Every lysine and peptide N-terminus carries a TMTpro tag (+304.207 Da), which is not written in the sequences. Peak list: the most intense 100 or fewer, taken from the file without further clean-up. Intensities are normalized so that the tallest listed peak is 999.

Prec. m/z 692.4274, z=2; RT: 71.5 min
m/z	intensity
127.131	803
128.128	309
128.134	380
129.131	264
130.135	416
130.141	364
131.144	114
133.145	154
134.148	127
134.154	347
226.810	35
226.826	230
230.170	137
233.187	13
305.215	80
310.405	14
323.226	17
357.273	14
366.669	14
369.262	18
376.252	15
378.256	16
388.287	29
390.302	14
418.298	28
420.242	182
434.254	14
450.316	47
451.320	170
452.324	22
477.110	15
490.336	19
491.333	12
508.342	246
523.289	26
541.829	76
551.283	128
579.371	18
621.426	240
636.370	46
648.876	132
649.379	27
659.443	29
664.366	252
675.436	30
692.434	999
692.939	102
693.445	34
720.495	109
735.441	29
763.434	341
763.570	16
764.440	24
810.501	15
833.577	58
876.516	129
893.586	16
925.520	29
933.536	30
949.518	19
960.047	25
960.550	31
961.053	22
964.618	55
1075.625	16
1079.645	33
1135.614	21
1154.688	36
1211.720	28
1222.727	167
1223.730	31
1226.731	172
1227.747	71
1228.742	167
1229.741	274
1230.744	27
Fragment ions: reporter = 127.13, reporter = 128.13, reporter = 128.13, reporter = 129.13, reporter = 130.14, reporter = 130.14, reporter = 131.14, reporter = 133.15, reporter = 134.15, reporter = 134.15, intact tag = 305.22, b(1) = 420.24, y(1) = 451.32, y(1) 13C = 452.32, y(2) = 508.34, a(2) = 523.29, b(2) = 551.28, y(3) = 621.43, a(3) = 636.37, b(3) = 664.37, precursor^2 = 692.43, precursor^2 13C = 692.94, precursor^2 13C2 = 693.45, y(4) = 720.50, a(4) = 735.44, b(4) = 763.43, b(4) 13C = 764.44, y(5) = 833.58, b(5) = 876.52, b(6) = 933.54, y(6) = 964.62
Best candidate: DMLVIGK
Conf.: 99%
Modifications: only the fixed ones
Molecular formula: C50[13C]14H112N10[15N]4O16S
Calculated monoisotopic mass: 1382.8453 Da
Error: -3.6 ppm
Intensity explained: 75%
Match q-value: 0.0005
Observed mass: 1382.840 Da
Order taken from the database: none

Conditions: Proteolysis: trypsin. What were the spectra measured on? Orbitrap Fusion Lumos.